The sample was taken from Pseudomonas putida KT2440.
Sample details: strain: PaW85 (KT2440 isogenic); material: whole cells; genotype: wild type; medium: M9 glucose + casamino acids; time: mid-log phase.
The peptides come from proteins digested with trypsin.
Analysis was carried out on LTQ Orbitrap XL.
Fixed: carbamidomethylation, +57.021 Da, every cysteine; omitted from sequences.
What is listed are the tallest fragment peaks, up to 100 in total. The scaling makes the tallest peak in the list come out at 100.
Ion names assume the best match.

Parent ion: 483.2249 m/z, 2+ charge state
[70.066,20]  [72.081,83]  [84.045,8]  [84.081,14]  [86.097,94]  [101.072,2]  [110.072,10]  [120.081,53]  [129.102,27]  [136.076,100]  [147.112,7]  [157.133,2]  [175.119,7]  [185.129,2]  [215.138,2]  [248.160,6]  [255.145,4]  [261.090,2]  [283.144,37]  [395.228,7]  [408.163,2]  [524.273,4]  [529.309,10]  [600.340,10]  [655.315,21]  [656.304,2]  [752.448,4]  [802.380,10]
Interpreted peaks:
| m/z | ion |
|---|---|
| 84.045 | imm(E-H2O) |
| 84.081 | imm(K-NH3) |
| 120.081 | imm(F) |
| 129.102 | y1-H2O |
| 136.076 | imm(Y) |
| 147.112 | y1 |
| 248.160 | y2 |
| 261.090 | int(ME) |
| 283.144 | a2 |
| 395.228 | y3 |
| 524.273 | y4 |
| 655.315 | y5 |
| 802.380 | y6 |
Likeliest peptide: YFMEFTK
Assignment confidence: confident, 99%
PTMs: none | Chemical formula: C47H64N8O12S | Monoisotopic mass: 964.4364 Da | Precursor error: -1.2 ppm | Explained intensity: 54% | Bonds covered: 6 of 6 | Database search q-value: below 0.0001 | Precursor neutral mass: 964.435 Da | Residues the ladder does not order: none